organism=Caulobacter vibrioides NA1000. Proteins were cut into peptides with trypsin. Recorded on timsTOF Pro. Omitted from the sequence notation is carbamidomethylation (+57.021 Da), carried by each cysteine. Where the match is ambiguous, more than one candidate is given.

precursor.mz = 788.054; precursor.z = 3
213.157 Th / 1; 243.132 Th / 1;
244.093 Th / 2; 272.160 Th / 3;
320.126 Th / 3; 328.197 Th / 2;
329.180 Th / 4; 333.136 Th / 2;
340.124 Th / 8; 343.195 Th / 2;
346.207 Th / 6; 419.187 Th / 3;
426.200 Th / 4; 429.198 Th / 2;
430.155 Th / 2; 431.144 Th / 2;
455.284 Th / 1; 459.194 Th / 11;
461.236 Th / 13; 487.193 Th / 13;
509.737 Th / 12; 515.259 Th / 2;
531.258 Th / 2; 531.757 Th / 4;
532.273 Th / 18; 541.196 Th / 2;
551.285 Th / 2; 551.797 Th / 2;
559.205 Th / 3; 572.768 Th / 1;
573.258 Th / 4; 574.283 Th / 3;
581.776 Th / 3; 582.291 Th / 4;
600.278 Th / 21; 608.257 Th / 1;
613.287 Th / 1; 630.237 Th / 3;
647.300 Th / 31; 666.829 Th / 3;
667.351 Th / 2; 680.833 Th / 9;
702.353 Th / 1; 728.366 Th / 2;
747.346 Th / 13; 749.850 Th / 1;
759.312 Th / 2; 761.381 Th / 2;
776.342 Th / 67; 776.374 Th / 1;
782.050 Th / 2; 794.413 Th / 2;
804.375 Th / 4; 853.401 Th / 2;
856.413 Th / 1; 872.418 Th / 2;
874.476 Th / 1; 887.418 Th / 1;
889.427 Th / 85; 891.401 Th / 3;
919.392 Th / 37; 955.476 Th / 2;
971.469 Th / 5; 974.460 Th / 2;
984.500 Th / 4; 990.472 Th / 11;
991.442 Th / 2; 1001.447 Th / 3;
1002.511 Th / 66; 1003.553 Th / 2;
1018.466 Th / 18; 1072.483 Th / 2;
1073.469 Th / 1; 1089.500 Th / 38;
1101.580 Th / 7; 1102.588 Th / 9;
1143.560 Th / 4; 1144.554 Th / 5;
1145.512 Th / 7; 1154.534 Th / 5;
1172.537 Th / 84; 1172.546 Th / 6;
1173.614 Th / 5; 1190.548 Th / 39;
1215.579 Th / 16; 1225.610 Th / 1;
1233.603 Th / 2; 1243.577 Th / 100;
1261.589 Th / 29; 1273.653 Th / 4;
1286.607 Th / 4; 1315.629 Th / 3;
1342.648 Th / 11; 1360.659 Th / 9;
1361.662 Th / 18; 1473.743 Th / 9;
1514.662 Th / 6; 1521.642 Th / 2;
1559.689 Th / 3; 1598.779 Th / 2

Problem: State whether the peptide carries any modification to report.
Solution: No modification to report.

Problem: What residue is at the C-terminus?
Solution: It is lysine (K).

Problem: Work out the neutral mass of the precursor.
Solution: That works out to 2361.140 Da: (m/z − 1.00728) × 3.

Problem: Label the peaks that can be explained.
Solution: 346.207 [y3]; 461.236 [y4]; 532.273 [y5]; 647.300 [y6]; 776.342 [y7]; 889.427 [y8]; 1002.511 [y9]; 1101.580 [y10]; 551.285 [y10^2]; 1273.653 [y12]; 340.124 [b3]; 487.193 [b4]; 600.278 [b5]; 747.346 [b6]; 804.375 [b7]; 919.392 [b8]; 1018.466 [b9]; 509.737 [b9^2]; 1089.500 [b10]; 1190.548 [b11]; 1261.589 [b12]; 1360.659 [b13]; 680.833 [b13^2]; 1473.743 [b14]; 328.197 [y3-18]; 329.180 [y3-17]; 759.312 [y7-17]; 984.500 [y9-18]; 1598.779 [y16-17]; 1172.537 [b11-18]; 1243.577 [b12-18]; 1342.648 [b13-18]; 728.366 [b14-18^2]; 776.374 [a7]; 891.401 [a8]; 990.472 [a9]; 782.050 [p-18^3]; 243.132 [internal-IE]; 244.093 [internal-DQ]; 272.160 [internal-VAT]; 320.126 [internal-FGD]; 343.195 [internal-VATA]; 429.198 [internal-IEDA]; 430.155 [internal-DADQ]; 431.144 [internal-EDAD]; 455.284 [internal-VIIE]; 1102.588 [y10+i]

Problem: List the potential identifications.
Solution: DSHFIFGDVATAVIIEDADQAK - 0.99

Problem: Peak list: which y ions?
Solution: y3, y4, y5, y6, y7, y8, y9, y10 and y12.

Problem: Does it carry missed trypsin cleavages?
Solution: None.

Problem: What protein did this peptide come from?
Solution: 3-oxoacyl-(Acyl-carrier-protein) synthase III (CCNA_01509, A0A0H3C9K7), residues 196 to 217.